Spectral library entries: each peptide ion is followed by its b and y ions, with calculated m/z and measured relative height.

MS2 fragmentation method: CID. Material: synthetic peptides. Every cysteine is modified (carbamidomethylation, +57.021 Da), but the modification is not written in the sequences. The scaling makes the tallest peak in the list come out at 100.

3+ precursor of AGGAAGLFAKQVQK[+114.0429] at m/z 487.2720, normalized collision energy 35
186.0873 <3> (b3+)
257.1244 <7> (b4+)
261.1557 <12> (y1+)
328.1616 <7> (b5+)
372.7218 <5> (y5++)
385.1830 <1> (b6+)
389.2143 <5> (y2+)
408.2403 <1> (y6++)
498.2671 <2> (b7+)
536.3009 <3> (b12++)
538.3166 <2> (y8++)
566.8273 <24> (y9++)
600.3302 <3> (b13++)
602.3458 <55> (y10++)
616.3413 <1> (y4+)
637.8644 <12> (y11++)
645.3355 <1> (b8+)
666.3751 <100> (y12++)
694.8859 <29> (y13++)
716.3726 <1> (b9+)
744.4363 <2> (y5+)
815.4734 <2> (y6+)
1071.5946 <1> (b12+)

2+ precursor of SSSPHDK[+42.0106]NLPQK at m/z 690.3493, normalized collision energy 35
275.1714 <1> (y2+)
372.2242 <30> (y3+)
485.3082 <5> (y4+)
496.2150 <4> (b5+)
511.2749 <31> (y8++)
559.8013 <100> (y9++)
599.3511 <5> (y5+)
603.3173 <19> (y10++)
611.2420 <8> (b6+)
617.2966 <2> (b11++)
646.8333 <3> (y11++)
769.4567 <13> (y6+)
781.3475 <4> (b7+)
884.4836 <18> (y7+)
895.3904 <6> (b8+)
1008.4745 <41> (b9+)
1021.5425 <6> (y8+)
1105.5272 <2> (b10+)
1118.5953 <7> (y9+)
1205.6273 <1> (y10+)
1233.5858 <5> (b11+)

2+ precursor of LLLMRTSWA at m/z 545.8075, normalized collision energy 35
227.1754 <32> (b2+)
276.1343 <11> (y2+)
340.2595 <12> (b3+)
363.1663 <3> (y3+)
376.1814 <2> (y6++)
408.2440 <2> (b7++)
432.7234 <18> (y7++)
464.2140 <6> (y4+)
471.3000 <4> (b4+)
489.2655 <6> (y8++)
501.2837 <100> (b8++)
620.3151 <11> (y5+)
627.4011 <9> (b5+)
728.4487 <4> (b6+)
751.3556 <25> (y6+)
815.4808 <61> (b7+)
864.4396 <74> (y7+)
977.5237 <4> (y8+)
1001.5601 <4> (b8+)

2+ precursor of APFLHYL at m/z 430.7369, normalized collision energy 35
169.0972 <9> (b2+)
295.1652 <7> (y2+)
316.1656 <4> (b3+)
346.6920 <24> (y5++)
365.1896 <9> (b6++)
395.2183 <100> (y6++)
545.3082 <9> (y4+)
566.3085 <9> (b5+)
692.3766 <35> (y5+)
729.3719 <2> (b6+)
789.4294 <3> (y6+)

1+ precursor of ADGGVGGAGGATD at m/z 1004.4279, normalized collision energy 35
491.2096 <10> (y6+)
514.2256 <1> (b7+)
548.2311 <18> (y7+)
585.2627 <31> (b8+)
605.2526 <97> (y8+)
642.2842 <15> (b9+)
699.3057 <24> (b10+)
704.3210 <26> (y9+)
761.3424 <13> (y10+)
770.3428 <93> (b11+)
818.3639 <71> (y11+)
871.3904 <100> (b12+)
933.3908 <3> (y12+)

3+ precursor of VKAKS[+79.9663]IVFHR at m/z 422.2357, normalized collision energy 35
156.5926 <2> (y2++)
175.1190 <11> (y1+)
214.1550 <1> (b4++)
228.1707 <18> (b2+)
230.1268 <13> (y3++)
279.6610 <7> (y4++)
297.6542 <3> (b5++)
299.2078 <3> (b3+)
312.1779 <18> (y2+)
336.2030 <14> (y5++)
354.1962 <44> (b6++)
403.7304 <83> (b7++)
427.3027 <22> (b4+)
459.2463 <100> (y3+)
477.2646 <9> (b8++)
483.7497 <5> (y7++)
519.2682 <64> (y8++)
545.7941 <5> (b9++)
558.3147 <17> (y4+)
583.3157 <33> (y9++)
594.3011 <1> (b5+)
671.3987 <6> (y5+)
707.3851 <5> (b6+)
806.4536 <3> (b7+)
838.3971 <1> (y6+)

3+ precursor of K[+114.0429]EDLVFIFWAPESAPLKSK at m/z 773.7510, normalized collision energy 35
234.1448 <1> (y2+)
362.2398 <1> (y3+)
365.7265 <1> (y7++)
372.1878 <4> (b2+)
475.3239 <1> (y4+)
478.7742 <45> (y9++)
480.2635 <5> (b7++)
487.2147 <2> (b3+)
514.2928 <9> (y10++)
553.7977 <2> (b8++)
572.3766 <14> (y5+)
600.2988 <4> (b4+)
607.3324 <5> (y11++)
643.4138 <7> (y6+)
646.8373 <5> (b9++)
680.8666 <13> (y12++)
682.3559 <8> (b10++)
699.3672 <12> (b5+)
730.4457 <15> (y7+)
737.4086 <5> (y13++)
810.9429 <13> (y14++)
846.4356 <13> (b6+)
859.4883 <5> (y8+)
860.4771 <11> (y15++)
874.4381 <1> (b14++)
917.0191 <9> (y16++)
956.5411 <100> (y9+)
959.5197 <20> (b7+)
974.5326 <15> (y17++)
1027.5782 <22> (y10+)
1039.0538 <6> (y18++)
1043.5541 <2> (b17++)
1087.0701 <2> (b18++)
1106.5880 <23> (b8+)
1213.6576 <8> (y11+)
1292.6674 <5> (b9+)
1360.7260 <2> (y12+)
1363.7045 <12> (b10+)

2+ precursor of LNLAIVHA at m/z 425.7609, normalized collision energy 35
227.1139 <11> (y2+)
228.1343 <89> (b2+)
255.6554 <1> (y5++)
312.1974 <10> (y6++)
326.1823 <38> (y3+)
341.2183 <50> (b3+)
369.2189 <8> (y7++)
381.2371 <43> (b7++)
412.2554 <26> (b4+)
439.2664 <51> (y4+)
510.3035 <76> (y5+)
525.3395 <12> (b5+)
623.3875 <100> (y6+)
624.4079 <36> (b6+)
737.4304 <9> (y7+)

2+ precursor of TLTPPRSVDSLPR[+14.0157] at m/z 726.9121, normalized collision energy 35
215.1390 <1> (b2+)
286.1874 <3> (y2+)
316.1867 <2> (b3+)
333.7003 <3> (b6++)
377.2163 <2> (b7++)
399.2714 <2> (y3+)
472.2696 <1> (y8++)
484.2640 <2> (b9++)
486.3035 <86> (y4+)
510.2922 <2> (b5+)
527.7800 <2> (b10++)
569.3224 <12> (y10++)
584.3220 <2> (b11++)
601.3304 <4> (y5+)
619.8462 <6> (y11++)
632.8484 <1> (b12++)
666.3933 <6> (b6+)
676.3882 <3> (y12++)
700.3988 <3> (y6+)
753.4254 <1> (b7+)
787.4308 <6> (y7+)
852.4938 <3> (b8+)
967.5208 <100> (b9+)
1040.5847 <1> (y9+)
1054.5527 <1> (b10+)
1167.6368 <14> (b11+)
1264.6896 <3> (b12+)

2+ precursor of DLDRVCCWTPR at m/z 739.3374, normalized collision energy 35
272.1717 <6> (y2+)
373.2194 <2> (y3+)
500.2463 <4> (b4+)
559.2987 <9> (y4+)
567.7684 <60> (y8++)
599.3148 <2> (b5+)
625.2819 <5> (y9++)
681.8239 <100> (y10++)
719.3293 <5> (y5+)
759.3454 <2> (b6+)
879.3600 <14> (y6+)
919.3760 <3> (b7+)
978.4284 <11> (y7+)
1105.4553 <4> (b8+)
1206.5031 <12> (b9+)